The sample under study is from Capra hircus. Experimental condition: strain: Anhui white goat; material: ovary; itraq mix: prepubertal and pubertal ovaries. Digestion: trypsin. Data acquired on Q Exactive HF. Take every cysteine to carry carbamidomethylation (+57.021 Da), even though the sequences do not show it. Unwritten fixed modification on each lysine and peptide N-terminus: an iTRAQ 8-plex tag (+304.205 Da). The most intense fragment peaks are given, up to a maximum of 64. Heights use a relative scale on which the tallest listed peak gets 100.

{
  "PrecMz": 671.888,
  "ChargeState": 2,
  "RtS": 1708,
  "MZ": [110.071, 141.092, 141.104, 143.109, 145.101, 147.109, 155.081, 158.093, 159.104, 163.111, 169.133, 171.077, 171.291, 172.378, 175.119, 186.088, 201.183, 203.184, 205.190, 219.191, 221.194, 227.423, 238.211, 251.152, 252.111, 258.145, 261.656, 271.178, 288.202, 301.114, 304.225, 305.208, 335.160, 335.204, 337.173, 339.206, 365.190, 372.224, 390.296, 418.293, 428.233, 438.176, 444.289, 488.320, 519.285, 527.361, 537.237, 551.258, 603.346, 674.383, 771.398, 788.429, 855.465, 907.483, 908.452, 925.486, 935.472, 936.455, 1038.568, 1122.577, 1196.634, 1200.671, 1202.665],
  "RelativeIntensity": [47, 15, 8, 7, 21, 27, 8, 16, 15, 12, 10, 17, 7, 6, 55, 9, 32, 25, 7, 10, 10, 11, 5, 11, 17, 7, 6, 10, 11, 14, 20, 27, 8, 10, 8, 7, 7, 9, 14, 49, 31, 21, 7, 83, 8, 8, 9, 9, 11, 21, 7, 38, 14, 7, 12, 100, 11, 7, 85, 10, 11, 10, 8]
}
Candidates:
- IHNADVTLR	0.99
Elemental formula: C51[13C]7H99N18[15N]O17
Monoisotopic mass: 1341.7672 Da
Bonds covered: 7 of 8
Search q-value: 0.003
Ions assigned: imm H 110.071 | y1-NH3 158.093 | y1 175.119 | int NA 186.088 | int HN 252.111 | y2-NH3 271.178 | y2 288.202 | int NAD 301.114 | y3-NH3 372.224 | a1 390.296 | b1 418.293 | b5++ 428.233 | int HNAD 438.176 | y4 488.320 | b7-H2O++ 519.285 | a2 527.361 | y5 603.346 | y6 674.383 | y7-NH3 771.398 | y7 788.429 | b5 855.465 | y8-H2O 907.483 | y8-NH3 908.452 | y8 925.486